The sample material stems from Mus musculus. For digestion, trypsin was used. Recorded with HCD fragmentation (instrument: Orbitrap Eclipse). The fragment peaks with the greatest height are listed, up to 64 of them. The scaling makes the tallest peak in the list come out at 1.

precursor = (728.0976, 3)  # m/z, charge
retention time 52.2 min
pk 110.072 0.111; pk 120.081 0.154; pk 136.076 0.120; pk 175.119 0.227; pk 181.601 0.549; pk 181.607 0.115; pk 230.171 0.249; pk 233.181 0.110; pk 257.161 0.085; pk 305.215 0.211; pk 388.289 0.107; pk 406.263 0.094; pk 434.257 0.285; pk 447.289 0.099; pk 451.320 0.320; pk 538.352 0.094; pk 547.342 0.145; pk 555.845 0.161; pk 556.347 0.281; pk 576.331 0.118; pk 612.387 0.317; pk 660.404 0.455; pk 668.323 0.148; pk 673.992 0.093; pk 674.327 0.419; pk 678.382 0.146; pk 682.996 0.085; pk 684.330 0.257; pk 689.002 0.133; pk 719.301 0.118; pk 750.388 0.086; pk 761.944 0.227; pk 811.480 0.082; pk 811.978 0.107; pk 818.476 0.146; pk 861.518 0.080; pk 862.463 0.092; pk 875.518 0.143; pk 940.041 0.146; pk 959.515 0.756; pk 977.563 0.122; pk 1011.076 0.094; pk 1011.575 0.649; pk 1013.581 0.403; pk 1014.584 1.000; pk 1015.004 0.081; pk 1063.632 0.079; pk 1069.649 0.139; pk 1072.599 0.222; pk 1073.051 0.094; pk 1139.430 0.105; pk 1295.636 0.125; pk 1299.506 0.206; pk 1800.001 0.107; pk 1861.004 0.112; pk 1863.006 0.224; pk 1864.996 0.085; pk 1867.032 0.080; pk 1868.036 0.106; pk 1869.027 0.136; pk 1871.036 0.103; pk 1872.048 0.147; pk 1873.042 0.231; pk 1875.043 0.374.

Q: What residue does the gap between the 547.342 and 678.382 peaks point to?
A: The step is 131.040; methionine (M) has residue mass 131.040 and matches it.

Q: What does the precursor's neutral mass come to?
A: Neutral mass: 2181.271 Da; formula: (m/z − 1.00728) × 3.

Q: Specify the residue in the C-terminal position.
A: Arginine [R].

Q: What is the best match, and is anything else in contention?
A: (+304.21)-ELMK(+304.21)LPSDVVTSVR (firm)

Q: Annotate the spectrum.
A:
y1: 175.119
y6: 660.404
y8: 862.463
y9: 959.515
y10: 1072.599
y12^2: 818.476
b1: 434.257
b2: 547.342
b3: 678.382
b4^2: 555.845
b5^2: 612.387
b8^2: 761.944
b9^2: 811.480
y2-NH3: 257.161
a1: 406.263
cleaved tag: 305.215
b9^2 isotope: 811.978

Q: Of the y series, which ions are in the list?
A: y1, y6, y8, y9, y10 and y12.

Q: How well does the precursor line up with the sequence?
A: Calculated m/z: 728.0969; error: +1.0 ppm.

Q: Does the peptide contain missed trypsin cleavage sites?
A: Cleavage was missed after K4, for a total of 1.